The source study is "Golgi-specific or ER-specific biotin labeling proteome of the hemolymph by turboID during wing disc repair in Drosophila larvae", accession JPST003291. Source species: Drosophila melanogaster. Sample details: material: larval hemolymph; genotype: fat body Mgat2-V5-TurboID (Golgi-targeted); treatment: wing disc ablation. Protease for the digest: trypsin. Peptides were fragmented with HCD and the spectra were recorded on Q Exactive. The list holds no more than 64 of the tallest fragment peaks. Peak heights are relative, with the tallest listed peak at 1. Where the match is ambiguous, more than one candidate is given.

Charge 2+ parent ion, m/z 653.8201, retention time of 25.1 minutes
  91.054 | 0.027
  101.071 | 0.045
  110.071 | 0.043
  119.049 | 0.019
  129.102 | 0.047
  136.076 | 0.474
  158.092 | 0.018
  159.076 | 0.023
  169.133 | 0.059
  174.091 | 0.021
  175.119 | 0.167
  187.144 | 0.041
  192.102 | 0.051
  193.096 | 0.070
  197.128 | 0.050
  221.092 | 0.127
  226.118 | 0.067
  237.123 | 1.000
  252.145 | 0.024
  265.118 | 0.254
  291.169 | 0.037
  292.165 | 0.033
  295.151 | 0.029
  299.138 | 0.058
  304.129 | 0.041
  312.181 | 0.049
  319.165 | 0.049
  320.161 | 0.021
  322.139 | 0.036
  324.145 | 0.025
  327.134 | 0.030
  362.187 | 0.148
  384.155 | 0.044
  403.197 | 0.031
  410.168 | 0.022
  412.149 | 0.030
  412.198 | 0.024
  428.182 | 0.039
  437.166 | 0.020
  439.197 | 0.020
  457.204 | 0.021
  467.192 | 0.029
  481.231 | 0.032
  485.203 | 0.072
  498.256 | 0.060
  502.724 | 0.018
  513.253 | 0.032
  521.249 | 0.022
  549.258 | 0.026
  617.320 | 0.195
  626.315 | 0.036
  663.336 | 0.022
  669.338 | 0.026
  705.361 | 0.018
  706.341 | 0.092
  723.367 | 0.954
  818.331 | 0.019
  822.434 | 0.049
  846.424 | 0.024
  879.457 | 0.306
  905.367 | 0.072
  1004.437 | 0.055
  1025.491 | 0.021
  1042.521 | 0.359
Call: TYYGVPQWHR
Assignment confidence: 99%
Mods: none
Matched intensity: 83%
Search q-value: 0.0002
Protein match: Larval serum protein 2 (Lsp2, Q24388)
Observed mass: 1305.626 Da
Order not shown by the fragments: T1-Y2
Fragment matches:
  91.054 | 0.027 "n/a"
  101.071 | 0.045 "Imm-Q"
  110.071 | 0.043 "Imm-H"
  119.049 | 0.019 "n/a"
  129.102 | 0.047 "n/a"
  136.076 | 0.474 "Imm-Y"
  158.092 | 0.018 "y1-NH3"
  159.076 | 0.023 "n/a"
  169.133 | 0.059 "int VP-CO"
  174.091 | 0.021 "n/a"
  175.119 | 0.167 "y1"
  187.144 | 0.041 "n/a"
  192.102 | 0.051 "n/a"
  193.096 | 0.070 "int YG-CO"
  197.128 | 0.050 "int VP"
  221.092 | 0.127 "int YG"
  226.118 | 0.067 "int PQ"
  237.123 | 1.000 "a2"
  252.145 | 0.024 "n/a"
  265.118 | 0.254 "b2"
  291.169 | 0.037 "n/a"
  292.165 | 0.033 "n/a"
  295.151 | 0.029 "y2-NH3"
  299.138 | 0.058 "int YY-CO"
  304.129 | 0.041 "n/a"
  312.181 | 0.049 "y2"
  319.165 | 0.049 "n/a"
  320.161 | 0.021 "int YGV"
  322.139 | 0.036 "n/a"
  324.145 | 0.025 "int WH"
  327.134 | 0.030 "int YY"
  362.187 | 0.148 "y5^2"
  384.155 | 0.044 "int YYG"
  403.197 | 0.031 "n/a"
  410.168 | 0.022 "b3-H2O"
  412.149 | 0.030 "n/a"
  412.198 | 0.024 "int PQW"
  428.182 | 0.039 "b3"
  437.166 | 0.020 "n/a"
  439.197 | 0.020 "n/a"
  457.204 | 0.021 "a4"
  467.192 | 0.029 "b4-H2O"
  481.231 | 0.032 "y3-NH3"
  485.203 | 0.072 "b4"
  498.256 | 0.060 "y3"
  502.724 | 0.018 "n/a"
  513.253 | 0.032 "y8-NH3^2"
  521.249 | 0.022 "n/a"
  549.258 | 0.026 "int PQWH"
  617.320 | 0.195 "n/a"
  626.315 | 0.036 "y4"
  663.336 | 0.022 "n/a"
  669.338 | 0.026 "n/a"
  705.361 | 0.018 "n/a"
  706.341 | 0.092 "y5-NH3"
  723.367 | 0.954 "y5"
  818.331 | 0.019 "n/a"
  822.434 | 0.049 "y6"
  846.424 | 0.024 "n/a"
  879.457 | 0.306 "y7"
  905.367 | 0.072 "n/a"
  1004.437 | 0.055 "n/a"
  1025.491 | 0.021 "y8-NH3"
  1042.521 | 0.359 "y8"